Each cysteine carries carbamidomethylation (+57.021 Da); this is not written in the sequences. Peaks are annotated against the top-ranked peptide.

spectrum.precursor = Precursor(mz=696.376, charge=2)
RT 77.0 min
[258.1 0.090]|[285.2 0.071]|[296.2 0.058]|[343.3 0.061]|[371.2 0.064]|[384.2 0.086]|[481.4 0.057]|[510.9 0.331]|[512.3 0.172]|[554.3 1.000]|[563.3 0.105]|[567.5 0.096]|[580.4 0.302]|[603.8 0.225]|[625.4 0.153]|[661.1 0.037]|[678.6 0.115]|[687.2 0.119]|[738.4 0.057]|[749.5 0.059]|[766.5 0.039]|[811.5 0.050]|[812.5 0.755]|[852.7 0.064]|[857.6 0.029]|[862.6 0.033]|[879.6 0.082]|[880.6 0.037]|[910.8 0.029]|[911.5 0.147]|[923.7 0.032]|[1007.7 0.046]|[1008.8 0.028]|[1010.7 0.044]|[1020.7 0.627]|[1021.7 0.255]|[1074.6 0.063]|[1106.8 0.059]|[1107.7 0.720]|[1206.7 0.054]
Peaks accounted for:
y8	812.5
y9	911.5
y10	1010.7
y11	1107.7
y12	1206.7
y12²⁺	603.8
y13²⁺	661.1
b3	285.2
b5	481.4
b6	580.4
b12	1106.8
b6-NH3	563.3
y11²⁺ or y5-NH3	554.3
prec-H2O²⁺	687.2
Sequence: ANVPVVPGSDGLMK[+8.0142] [confident]
Formula: C54[13C]6H102N14[15N]2O19S
Explained intensity: 57%
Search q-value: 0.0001
Observed mass: 1390.737 Da
Residues whose order the peaks leave open: P7-L12, M13-K14

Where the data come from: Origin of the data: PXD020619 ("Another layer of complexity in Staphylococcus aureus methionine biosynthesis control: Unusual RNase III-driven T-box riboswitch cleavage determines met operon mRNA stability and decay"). Source organism: Staphylococcus aureus subsp. aureus str. Newman. The sample was digested using trypsin. These are CID spectra. MS2 resolution: low (0.5 m/z tolerance).